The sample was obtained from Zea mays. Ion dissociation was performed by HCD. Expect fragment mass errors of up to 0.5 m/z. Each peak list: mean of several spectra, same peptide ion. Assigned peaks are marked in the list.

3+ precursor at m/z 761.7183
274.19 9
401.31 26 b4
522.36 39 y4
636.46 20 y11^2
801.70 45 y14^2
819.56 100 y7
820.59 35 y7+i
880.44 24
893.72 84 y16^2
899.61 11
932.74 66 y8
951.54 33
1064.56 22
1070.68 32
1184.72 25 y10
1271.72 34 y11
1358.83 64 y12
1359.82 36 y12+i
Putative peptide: DTALPSPGWSSDHIALLAEFR
Confidence: high, 90%
Molecular formula: C103H155N27O32
Share of listed intensity explained: 82%
Bond coverage: 9 of 20
Residues whose order the peaks leave open: D1-L4, S6-P7, G8-W9, D12-H13, A15-L17, A18-R21